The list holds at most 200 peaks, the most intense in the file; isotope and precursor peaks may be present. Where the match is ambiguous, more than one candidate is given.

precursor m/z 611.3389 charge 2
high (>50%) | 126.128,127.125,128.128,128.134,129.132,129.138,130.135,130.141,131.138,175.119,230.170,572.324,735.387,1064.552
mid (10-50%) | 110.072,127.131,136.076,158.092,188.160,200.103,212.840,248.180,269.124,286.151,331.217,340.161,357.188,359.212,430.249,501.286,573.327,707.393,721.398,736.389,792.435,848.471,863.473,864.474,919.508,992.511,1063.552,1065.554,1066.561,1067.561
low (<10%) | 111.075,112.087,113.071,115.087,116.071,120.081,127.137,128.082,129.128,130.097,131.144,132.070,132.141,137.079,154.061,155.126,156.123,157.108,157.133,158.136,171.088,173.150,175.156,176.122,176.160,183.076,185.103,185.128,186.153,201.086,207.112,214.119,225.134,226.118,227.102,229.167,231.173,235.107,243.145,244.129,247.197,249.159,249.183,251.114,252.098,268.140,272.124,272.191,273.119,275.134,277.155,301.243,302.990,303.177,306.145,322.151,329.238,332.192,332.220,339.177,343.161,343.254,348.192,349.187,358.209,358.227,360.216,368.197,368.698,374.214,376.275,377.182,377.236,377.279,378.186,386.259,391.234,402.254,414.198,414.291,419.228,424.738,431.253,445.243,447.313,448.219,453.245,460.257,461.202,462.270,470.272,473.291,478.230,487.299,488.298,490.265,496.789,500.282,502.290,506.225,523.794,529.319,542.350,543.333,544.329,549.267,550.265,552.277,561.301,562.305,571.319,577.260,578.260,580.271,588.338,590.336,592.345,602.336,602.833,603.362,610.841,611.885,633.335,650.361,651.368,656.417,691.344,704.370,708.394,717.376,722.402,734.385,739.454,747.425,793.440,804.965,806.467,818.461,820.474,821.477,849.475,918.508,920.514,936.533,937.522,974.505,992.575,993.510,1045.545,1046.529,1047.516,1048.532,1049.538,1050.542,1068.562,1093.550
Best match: (+229.16)-EAAAYIAQR
Match probability: 0.99
Monoisotopic mass: 1220.6716 Da | Share of listed intensity explained: 71% | Cleavages seen: 8 of 8 | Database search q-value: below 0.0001 | Taxon: Equus caballus | Observed mass: 1220.663 Da
Annotated peaks: 735.39 [b5]; 130.14 [reporter]; 129.14 [reporter]; 128.13 [reporter]; 572.32 [b4]; 230.17 [intact tag]; 175.12 [y1]; 130.14 [reporter]; 131.14 [reporter]; 127.13 [reporter]; 128.13 [reporter]; 126.13 [reporter]; 129.13 [reporter]; 136.08 [Y immonium]; 863.47 [y8]; 127.13 [reporter]; 359.21 [b1]; 848.47 [b6]; 501.29 [b3]; 331.22 [a1]; 736.39 [b5 iso1]; 919.51 [b7]; 430.25 [b2]; 286.15 [y2-NH3]; 200.10 [AQ internal]; 792.44 [y7]; 357.19 [y3-NH3]; 707.39 [a5]; 158.09 [y1-NH3]; 573.33 [b4 iso1]; 864.47 [y8 iso1]; 721.40 [y6]; 377.18 [AAAY internal]; 303.18 [y2]; 112.09 [R-NH3 immonium]; 374.21 [y3]; 487.30 [y4]; 402.25 [a2]; 849.48 [b6 iso1]; 231.17 [intact tag iso1]; 650.36 [y5]; 544.33 [a4]; 306.15 [AAY internal]; 473.29 [a3]; 820.47 [a6]; 214.12 [AAA internal]; 920.51 [b7 iso1]; 602.34 [prec-H2O(2+)]; 793.44 [y7 iso1]; 419.23 [AAYI internal]; 131.14 [reporter]; 502.29 [b3 iso1]; 157.11 [y1-H2O]; 157.13 [IA-CO internal]; 470.27 [y4-NH3]; 185.13 [IA internal]; 235.11 [AY internal]; 277.16 [YI internal]; 360.22 [b1 iso1]; 137.08 [Y immonium iso1]; 722.40 [y6 iso1]; 249.16 [YI-CO internal]; 431.25 [b2 iso1]; 129.13 [reporter]; 708.39 [a5 iso1]; 717.38 [b5-H2O]; 602.83 [prec-H2O(2+) iso1]; 348.19 [AYI internal]; 176.12 [y1 iso1]; 704.37 [y6-NH3]; 127.14 [reporter]; 132.14 [reporter iso1]; 651.37 [y5 iso1]; 633.34 [y5-NH3]; 378.19 [AAAY internal iso1]; 332.22 [a1 iso1]; 821.48 [a6 iso1]; 207.11 [AY-CO internal]; 488.30 [y4 iso1]

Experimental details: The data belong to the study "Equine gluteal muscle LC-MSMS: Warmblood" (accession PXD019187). Sample species: Equus caballus. The study asks which molecular changes drive myofibrillar myopathy (MFM) in Warmblood horses. Gluteus medius biopsies from 5 MFM and 4 control Warmblood horses were profiled by TMT10 quantitative proteomics alongside a separate mRNA-seq dataset. Experimental condition: strain: Warmblood; material: gluteus medius muscle; mixed groups: myofibrillar myopathy and control horses in one TMT10 set; extract: RIPA buffer protein extract, tryptic peptides. Peptides were generated by digestion with trypsin. MS/MS acquired on Q Exactive HF.